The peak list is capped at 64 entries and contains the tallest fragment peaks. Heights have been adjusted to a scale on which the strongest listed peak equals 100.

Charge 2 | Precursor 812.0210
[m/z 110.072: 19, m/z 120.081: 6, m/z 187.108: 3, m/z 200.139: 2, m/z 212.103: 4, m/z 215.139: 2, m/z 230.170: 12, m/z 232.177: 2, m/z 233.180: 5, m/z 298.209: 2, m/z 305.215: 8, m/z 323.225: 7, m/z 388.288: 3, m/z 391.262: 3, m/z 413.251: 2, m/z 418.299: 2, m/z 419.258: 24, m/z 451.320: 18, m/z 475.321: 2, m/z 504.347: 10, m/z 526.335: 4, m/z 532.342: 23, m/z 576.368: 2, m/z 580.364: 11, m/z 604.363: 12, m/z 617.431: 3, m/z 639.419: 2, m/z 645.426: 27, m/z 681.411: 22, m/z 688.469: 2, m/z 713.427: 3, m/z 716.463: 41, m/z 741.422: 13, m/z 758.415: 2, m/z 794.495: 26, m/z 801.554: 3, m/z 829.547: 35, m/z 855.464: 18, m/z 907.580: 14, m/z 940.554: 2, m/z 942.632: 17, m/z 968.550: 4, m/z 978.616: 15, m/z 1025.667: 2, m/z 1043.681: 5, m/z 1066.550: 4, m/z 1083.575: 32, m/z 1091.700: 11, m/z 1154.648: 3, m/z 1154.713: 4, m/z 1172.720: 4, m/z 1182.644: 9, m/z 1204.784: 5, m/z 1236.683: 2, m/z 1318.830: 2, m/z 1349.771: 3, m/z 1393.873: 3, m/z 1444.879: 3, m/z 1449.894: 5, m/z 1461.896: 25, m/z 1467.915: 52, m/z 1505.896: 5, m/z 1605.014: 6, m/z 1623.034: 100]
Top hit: [+304.2071]-NILAILTEK[+304.2071]
Confidence: firm, 99%
Chemical formula: C62[13C]14H133N13[15N]4O20; Precursor error: +0.7 ppm; Share of listed intensity explained: 60%; Backbone bonds with an ion: 8 of 8; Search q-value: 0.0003; Source protein: Alpha-1-syntrophin (SNTA1, A0A9F2WJG2); Measured neutral mass: 1622.027 Da; Order taken from the database: none
Fragment assignments: 215.139 [internal-LT], 305.215 [tag ion], 391.262 [a1], 419.258 [b1], 451.320 [y1], 504.347 [a2], 532.342 [b2], 580.364 [y2], 617.431 [a3], 645.426 [b3], 681.411 [y3], 688.469 [a4], 716.463 [b4], 794.495 [y4], 801.554 [a5], 829.547 [b5], 907.580 [y5], 942.632 [b6], 978.616 [y6], 1025.667 [b7-H2O], 1043.681 [b7], 1091.700 [y7], 1154.713 [b8-H2O], 1172.720 [b8], 1204.784 [y8], 1623.034 [precursor]

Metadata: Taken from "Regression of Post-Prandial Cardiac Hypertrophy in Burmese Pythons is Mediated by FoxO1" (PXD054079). The sample originates from Python bivittatus. Sample details: material: heart ventricle tissue; mixed: pooled feeding timepoints (TMT multiplex). The peptides result from digestion with trypsin. These spectra were measured on Q Exactive HF-X. Where isotope peaks gave a fragment's charge, it was converted to its singly charged m/z.